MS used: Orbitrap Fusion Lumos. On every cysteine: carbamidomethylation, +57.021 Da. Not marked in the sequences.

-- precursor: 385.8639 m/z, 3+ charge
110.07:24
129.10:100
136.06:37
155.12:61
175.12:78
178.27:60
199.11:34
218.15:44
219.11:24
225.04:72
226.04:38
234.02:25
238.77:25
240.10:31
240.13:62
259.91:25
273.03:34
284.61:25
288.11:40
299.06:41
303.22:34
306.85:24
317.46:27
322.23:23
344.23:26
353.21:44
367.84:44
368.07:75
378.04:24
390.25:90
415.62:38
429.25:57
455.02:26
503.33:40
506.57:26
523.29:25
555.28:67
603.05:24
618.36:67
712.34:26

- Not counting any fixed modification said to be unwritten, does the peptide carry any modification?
  Affirmative: phosphorylation on S1.

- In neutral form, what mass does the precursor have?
  The neutral mass is 1154.570 Da, from (m/z − 1.00728) × 3.

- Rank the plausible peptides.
  S(ph)IEKDLSKR (confident)

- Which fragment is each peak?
  175.12 [y1], 303.22 [y2], 390.25 [y3], 503.33 [y4], 618.36 [y5], 429.25 [y7-18^2], 555.28 [b5-98], 353.21 [parent-98^3]

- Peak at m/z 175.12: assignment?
  That peak, m/z 175.12, is y1: the last residue (R), charge 1+.

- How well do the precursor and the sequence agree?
  The calculated m/z comes out at 385.8638, for an error of +0.2 ppm.

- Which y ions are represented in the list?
  y1, y2, y3, y4 and y5.